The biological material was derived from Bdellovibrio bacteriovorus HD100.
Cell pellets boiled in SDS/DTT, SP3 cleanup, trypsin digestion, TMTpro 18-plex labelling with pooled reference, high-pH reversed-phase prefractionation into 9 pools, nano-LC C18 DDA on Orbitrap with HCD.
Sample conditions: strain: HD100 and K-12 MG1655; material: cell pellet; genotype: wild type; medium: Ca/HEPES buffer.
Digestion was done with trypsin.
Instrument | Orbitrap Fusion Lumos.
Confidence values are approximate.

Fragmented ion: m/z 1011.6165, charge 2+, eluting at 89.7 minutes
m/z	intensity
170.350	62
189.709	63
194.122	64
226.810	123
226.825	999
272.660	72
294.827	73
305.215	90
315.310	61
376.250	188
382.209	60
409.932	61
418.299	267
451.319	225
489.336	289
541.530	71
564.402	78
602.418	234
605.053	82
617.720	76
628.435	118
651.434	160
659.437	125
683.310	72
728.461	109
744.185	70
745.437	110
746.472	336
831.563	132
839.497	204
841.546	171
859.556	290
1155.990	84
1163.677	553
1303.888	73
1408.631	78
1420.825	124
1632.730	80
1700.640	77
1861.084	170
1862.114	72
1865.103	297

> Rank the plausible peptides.
(tmtpro)-ALLGSLPNLGMSLK(tmtpro)
Conf.: 99%
Other candidates: none found

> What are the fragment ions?
y1 at 451.319, y2 at 564.402, y3 at 651.434, y5 at 839.497, y8 at 1163.677, b1 at 376.250, b2 at 489.336, b3 at 602.418, b4 at 659.437, b5 at 746.472, b6 at 859.556, b5-H2O at 728.461, b6-H2O at 841.546, a6 at 831.563, internal-PNLG at 382.209, whole tag at 305.215

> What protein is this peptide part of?
Lipoprotein (Bd2371, Q6MKL7), residues 113 to 126.

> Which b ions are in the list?
b1, b2, b3, b4, b5 and b6.